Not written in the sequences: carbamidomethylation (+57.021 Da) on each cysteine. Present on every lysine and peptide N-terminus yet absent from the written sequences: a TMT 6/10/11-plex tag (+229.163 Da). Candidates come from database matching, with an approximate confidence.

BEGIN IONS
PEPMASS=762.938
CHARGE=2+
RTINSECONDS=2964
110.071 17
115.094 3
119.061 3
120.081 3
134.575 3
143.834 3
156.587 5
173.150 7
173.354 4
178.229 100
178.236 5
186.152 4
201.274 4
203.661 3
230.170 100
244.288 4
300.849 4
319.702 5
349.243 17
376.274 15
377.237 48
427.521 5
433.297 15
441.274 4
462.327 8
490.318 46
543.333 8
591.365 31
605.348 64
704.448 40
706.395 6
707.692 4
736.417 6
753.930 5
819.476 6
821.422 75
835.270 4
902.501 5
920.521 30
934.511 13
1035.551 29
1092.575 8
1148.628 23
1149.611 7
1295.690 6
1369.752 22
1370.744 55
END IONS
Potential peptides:
1. FLDTDITGGK, probability 0.99
Chemical formula: C63[13C]8H115N13[15N]2O21
Calculated mass: 1523.8601 Da
Cleavages seen: 9 of 9
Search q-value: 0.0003
Source protein: Glutamine rich 2 (Qrich2, A0ABK0M777)
Protein positions: 2380-2389
Species: Rattus norvegicus
Observed mass: 1523.861 Da
Stretches of unproven order: none
Annotation:
imm(F): 120.081
whole tag: 230.170
a1: 349.243
y1: 376.274
b1: 377.237
y2: 433.297
a2: 462.327
b2: 490.318
y4: 591.365
b3: 605.348
y5: 704.448
b4: 706.395
parent-H2O++: 753.930
y6: 819.476
b5: 821.422
y7: 920.521
b6: 934.511
b7: 1035.551
b8: 1092.575
y9: 1148.628

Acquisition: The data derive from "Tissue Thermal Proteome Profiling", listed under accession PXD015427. Taxonomy: Rattus norvegicus. Protease used: trypsin. Spectra were acquired by HCD fragmentation; the instrument was Q Exactive.